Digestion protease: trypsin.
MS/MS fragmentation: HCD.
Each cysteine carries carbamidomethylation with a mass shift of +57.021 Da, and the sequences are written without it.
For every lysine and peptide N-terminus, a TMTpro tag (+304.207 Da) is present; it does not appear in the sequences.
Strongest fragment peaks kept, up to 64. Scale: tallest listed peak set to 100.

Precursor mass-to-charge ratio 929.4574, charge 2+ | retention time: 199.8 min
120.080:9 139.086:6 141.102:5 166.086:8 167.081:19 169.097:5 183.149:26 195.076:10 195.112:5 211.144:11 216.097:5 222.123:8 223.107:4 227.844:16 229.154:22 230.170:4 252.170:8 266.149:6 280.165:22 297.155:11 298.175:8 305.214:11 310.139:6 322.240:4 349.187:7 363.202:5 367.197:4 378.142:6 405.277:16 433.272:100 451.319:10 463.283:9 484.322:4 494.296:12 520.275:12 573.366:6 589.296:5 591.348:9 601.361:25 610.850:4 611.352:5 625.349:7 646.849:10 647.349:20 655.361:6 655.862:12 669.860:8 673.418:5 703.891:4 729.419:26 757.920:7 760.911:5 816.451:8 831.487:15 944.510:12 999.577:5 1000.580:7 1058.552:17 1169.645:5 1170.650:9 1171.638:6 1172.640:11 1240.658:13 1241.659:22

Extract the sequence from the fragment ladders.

With a charge of 2+, the precursor at m/z 929.4574 amounts to 1856.900 Da as a neutral molecule.

From a start of water plus a proton (19.018), the y ions read from the C-terminal end:
y1 166.086: +147.068 = F
y2 223.107: +57.021 = G
y3 310.139: +87.032 = S
y5 520.275: +210.136 = a mass that would fit L/I + P
From the final y ion to the full peptide (MH+): 1337.63 = a stretch of undetermined residues

b series, read from the N-terminus, beginning at a proton (1.007):
b1 433.272: +432.265 = Q with the terminal +304.21
b3 601.361: +168.089 = a mass that would fit A + P
b4 729.419: +128.058 = Q
b5 816.451: +87.032 = S
b6 944.510: +128.059 = Q
b7 1058.552: +114.042 = N
b8 1171.638: +113.086 = L/I

b 1171.638 plus y 520.275 differs from the neutral mass plus two protons by 167.00 = S(+79.97)

What the steps support is Q<gap 168.089>QSQNLS(ph)<gap 210.136>SGF; they leave the rest open. Leu and Ile weigh the same, so both are written L.

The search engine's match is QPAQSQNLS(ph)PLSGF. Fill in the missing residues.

Gap 168.089 -> PA (168.090)
Gap 210.136 -> PL (210.137)
Peptide mass: 1856.899 Da (calculated).

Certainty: 0.99
Peak labels: 433.272 -> b1; 729.419 -> b4; 601.361 -> b3; 280.165 -> internal PLS-H2O; 1058.552 -> b7; 405.277 -> a1; 1240.658 -> b9-H3PO4; 520.275 -> y5; 944.510 -> b6; 305.214 -> tag ion; 297.155 -> internal PAQ; 120.080 -> immonium F; 816.451 -> b5; 298.175 -> internal PLS; 166.086 -> y1; 310.139 -> y3; 573.366 -> a3; 1171.638 -> b8; 378.142 -> internal LS(ph)P; 589.296 -> y6-H3PO4; 223.107 -> y2